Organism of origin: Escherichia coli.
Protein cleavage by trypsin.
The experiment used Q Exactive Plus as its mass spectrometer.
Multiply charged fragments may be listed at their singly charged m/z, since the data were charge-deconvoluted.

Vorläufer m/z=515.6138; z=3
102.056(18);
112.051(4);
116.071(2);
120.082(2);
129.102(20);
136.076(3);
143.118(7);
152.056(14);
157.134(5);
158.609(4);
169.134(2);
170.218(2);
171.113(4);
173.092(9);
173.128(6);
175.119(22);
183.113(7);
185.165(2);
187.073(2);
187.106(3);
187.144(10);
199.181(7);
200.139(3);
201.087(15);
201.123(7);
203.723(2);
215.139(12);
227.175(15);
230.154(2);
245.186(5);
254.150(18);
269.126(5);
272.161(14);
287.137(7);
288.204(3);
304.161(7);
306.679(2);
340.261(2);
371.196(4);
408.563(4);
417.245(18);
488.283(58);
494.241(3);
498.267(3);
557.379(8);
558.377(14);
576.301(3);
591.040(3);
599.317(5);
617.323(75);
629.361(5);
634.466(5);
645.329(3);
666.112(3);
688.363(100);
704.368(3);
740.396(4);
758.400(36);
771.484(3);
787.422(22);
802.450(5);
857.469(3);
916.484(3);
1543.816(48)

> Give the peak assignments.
[(175.12, "y1 +R"), (304.16, "y2 +E"), (417.25, "y3 +L"), (488.28, "y4 +A"), (617.32, "y5 +E"), (688.36, "y6 +A"), (787.42, "y7 +V"), (916.48, "y8 +E"), (230.15, "b2 +TK"), (629.36, "b6"), (758.40, "b7 +E"), (857.47, "b8 +V"), (287.14, "y2-NH3"), (599.32, "y5-H2O"), (498.27, "b5-H2O"), (740.40, "b7-H2O"), (371.20, "b7-NH3^2"), (143.12, "VA-CO internal"), (171.11, "VA internal"), (173.09, "AT internal"), (187.14, "TL-CO internal"), (201.09, "AE internal"), (215.14, "TL internal"), (102.06, "imm E")]

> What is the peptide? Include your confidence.
TKNATLEVAEALER, probability 99%

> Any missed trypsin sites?
missed=1; after K2.